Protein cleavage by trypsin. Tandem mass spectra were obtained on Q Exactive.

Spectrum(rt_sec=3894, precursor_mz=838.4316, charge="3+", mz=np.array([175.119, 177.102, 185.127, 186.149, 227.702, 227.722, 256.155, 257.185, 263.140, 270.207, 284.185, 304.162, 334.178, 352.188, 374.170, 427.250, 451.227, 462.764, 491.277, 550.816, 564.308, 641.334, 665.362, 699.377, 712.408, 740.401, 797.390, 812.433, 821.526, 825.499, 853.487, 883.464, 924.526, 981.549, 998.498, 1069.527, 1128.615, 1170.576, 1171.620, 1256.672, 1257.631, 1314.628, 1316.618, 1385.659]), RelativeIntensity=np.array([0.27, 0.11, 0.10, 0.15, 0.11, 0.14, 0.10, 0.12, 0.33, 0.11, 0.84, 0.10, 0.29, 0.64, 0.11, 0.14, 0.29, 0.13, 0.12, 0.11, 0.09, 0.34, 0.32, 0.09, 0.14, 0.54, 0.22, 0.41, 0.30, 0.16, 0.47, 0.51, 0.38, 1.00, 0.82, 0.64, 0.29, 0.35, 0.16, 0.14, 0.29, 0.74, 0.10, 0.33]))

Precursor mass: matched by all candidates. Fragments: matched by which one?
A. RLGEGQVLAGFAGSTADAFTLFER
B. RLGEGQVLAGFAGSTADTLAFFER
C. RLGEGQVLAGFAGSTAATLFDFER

Candidate A: RLGEGQVLAGFAGSTADAFTLFER. Ion types: b and y; matched: 23 for A, 20 for B and 19 for C.

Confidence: almost certain
Annotation: 981.55 [b10] | 998.50 [y8] | 1314.63 [y12] | 1069.53 [y9] | 740.40 [b7] | 883.46 [y7] | 853.49 [b8] | 812.43 [y6] | 924.53 [b9] | 1170.58 [y10] | 641.33 [b6] | 1385.66 [y13] | 665.36 [y5] | 451.23 [y3] | 1128.62 [b11] | 1257.63 [y11] | 175.12 [y1] | 1256.67 [b13] | 427.25 [b8++] | 712.41 [a7] | 462.76 [b9++] | 491.28 [b10++] | 185.13 [int. LA] | 304.16 [y2] | 564.31 [y4]